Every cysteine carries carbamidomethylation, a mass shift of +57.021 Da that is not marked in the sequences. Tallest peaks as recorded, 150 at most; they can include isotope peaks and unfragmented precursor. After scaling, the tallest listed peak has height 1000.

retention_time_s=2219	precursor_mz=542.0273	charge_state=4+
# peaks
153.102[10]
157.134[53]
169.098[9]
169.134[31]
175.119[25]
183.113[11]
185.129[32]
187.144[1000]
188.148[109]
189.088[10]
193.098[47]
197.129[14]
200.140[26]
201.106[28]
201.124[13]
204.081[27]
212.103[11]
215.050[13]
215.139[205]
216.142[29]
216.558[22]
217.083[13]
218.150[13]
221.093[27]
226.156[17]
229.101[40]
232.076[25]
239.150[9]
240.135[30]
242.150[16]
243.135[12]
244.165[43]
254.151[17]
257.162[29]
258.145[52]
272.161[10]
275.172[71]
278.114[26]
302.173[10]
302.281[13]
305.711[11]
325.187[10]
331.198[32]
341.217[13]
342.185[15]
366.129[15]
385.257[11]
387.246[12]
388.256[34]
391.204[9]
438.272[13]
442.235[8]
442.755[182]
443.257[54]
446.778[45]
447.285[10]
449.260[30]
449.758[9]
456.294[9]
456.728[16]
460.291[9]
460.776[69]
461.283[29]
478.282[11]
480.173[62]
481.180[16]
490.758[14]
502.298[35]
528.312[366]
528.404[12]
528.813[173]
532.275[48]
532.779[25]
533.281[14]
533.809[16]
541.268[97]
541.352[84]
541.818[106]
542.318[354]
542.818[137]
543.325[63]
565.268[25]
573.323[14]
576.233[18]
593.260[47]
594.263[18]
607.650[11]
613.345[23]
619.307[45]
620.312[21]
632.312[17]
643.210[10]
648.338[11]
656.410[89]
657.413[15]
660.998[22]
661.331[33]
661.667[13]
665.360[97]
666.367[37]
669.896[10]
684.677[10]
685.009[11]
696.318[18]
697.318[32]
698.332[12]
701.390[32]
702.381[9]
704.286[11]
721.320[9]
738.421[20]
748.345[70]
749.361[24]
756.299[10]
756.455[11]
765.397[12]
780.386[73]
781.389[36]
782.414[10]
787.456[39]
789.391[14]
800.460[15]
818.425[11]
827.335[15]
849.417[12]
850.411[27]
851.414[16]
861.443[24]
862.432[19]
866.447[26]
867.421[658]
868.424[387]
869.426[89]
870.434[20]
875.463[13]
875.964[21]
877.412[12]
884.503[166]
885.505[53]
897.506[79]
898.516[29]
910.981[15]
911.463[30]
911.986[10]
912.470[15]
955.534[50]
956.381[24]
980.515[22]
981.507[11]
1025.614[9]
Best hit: IACANCHLAEKPVQIESPK
Confidence: 90%
Calculated mass: 2164.0769 Da
Backbone bonds with an ion: 15 of 18
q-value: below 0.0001
Source protein: Cytochrome f (petA, D1J7B1)
Protein's organism: Ectocarpus siliculosus
Explained peaks: {"157.13": "a2", "185.13": "b2", "226.16": "y2-H2O", "244.17": "y2", "331.20": "y3", "342.19": "y6-H2O²⁺", "442.24": "y4-H2O", "449.26": "y8²⁺", "449.76": "y8²⁺ isotope", "573.32": "y5", "607.65": "y16³⁺", "613.35": "y11²⁺", "661.00": "y17³⁺", "661.33": "y17³⁺ isotope", "661.67": "y17³⁺ 2nd isotope", "669.90": "y12²⁺", "684.68": "y18³⁺", "685.01": "y18³⁺ isotope", "701.39": "y6", "738.42": "y13²⁺", "800.46": "y7", "818.43": "y14²⁺", "827.34": "b7", "866.45": "y15-H2O²⁺", "875.46": "y15²⁺", "875.96": "y15²⁺ isotope", "897.51": "y8", "898.52": "y8 isotope", "910.98": "y16²⁺", "1025.61": "y9"}
Further peaks fit a co-eluting peptide: KAPMLSAPLR, charge 2, m/z 542.32; its peaks: y1 175.12, b2 200.14, y3 385.26, y4 456.29, y5 543.33, y6 656.41, y7 787.46, y8 884.50

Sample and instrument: The analysed material came from Ectocarpus siliculosus. Sample conditions: strain: Ec32; material: histones from isolated nuclei; extract: acid-extracted histones, SDS-PAGE gel band, protease digest. Enzyme: trypsin. The measurements used Q Exactive HF-X as the mass spectrometer and HCD for fragmentation.